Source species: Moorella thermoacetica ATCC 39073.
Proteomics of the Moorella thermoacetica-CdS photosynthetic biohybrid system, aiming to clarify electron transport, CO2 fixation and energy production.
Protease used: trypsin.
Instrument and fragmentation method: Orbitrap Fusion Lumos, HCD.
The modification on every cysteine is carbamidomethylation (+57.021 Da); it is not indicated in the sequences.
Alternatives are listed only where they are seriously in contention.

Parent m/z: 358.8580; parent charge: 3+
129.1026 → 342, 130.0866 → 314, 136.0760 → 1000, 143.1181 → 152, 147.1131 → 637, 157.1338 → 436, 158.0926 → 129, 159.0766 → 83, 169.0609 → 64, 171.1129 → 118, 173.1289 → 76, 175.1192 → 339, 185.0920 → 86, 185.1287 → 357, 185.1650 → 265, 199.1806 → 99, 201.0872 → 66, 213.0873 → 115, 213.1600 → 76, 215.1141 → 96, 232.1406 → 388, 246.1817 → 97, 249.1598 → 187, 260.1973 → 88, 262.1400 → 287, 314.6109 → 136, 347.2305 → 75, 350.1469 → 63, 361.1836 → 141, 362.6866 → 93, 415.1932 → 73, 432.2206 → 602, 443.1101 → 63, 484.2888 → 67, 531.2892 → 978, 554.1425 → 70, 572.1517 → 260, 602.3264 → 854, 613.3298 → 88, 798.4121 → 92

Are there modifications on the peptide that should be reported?
No, there is none to report.

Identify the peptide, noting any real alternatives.
  YLGQEHTVK 0.99

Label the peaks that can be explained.
129.1026  y1-H2O+
130.0866  y1-NH3+
136.0760  imm. Y
147.1131  y1+
246.1817  y2+
249.1598  a2+
347.2305  y3+
362.6866  y6-NH3++
415.1932  b7++
484.2888  y4+
613.3298  y5+
798.4121  y7+

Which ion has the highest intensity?
m/z 136.0760 is identified as imm. Y, representing the immonium ion of tyrosine.